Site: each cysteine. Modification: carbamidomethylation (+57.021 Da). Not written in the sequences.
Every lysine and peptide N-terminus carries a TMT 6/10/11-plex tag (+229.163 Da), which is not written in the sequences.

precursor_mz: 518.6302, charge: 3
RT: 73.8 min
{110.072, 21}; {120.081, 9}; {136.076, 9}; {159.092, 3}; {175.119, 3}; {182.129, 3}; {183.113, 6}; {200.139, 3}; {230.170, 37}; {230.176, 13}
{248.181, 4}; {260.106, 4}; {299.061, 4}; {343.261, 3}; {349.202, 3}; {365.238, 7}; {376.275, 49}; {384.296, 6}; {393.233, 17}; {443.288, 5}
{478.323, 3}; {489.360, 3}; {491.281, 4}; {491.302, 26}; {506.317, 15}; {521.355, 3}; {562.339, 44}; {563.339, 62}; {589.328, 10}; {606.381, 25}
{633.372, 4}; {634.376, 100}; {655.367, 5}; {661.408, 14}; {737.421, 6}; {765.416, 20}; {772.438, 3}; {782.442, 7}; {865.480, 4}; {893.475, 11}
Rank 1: YLGAMQVADK
Probability correct: 99%
Modified residues: only the fixed ones
Chemical formula: C64[13C]8H118N14[15N]2O19S
Calculated mass: 1552.8689 Da
Precursor mass error: -0.1 ppm
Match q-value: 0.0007
Residues whose order the peaks leave open: none
Annotation: [(136.076, "imm. Y"), (230.170, "whole tag"), (260.106, "int(MQ)"), (365.238, "a1"), (376.275, "y1"), (393.233, "b1"), (478.323, "a2"), (491.302, "y2"), (506.317, "b2"), (562.339, "y3"), (563.339, "b3"), (606.381, "a4"), (634.376, "b4"), (661.408, "y4"), (737.421, "a5"), (765.416, "b5"), (772.438, "y5-17"), (865.480, "a6"), (893.475, "b6")]

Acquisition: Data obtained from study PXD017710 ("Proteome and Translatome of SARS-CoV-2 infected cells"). Sample species: Homo sapiens. Conditions of this sample: run type: fraction series; material: cells; fraction: 5. Peptides were generated by digestion with trypsin. Acquisition details: instrument Q Exactive HF, fragmentation HCD.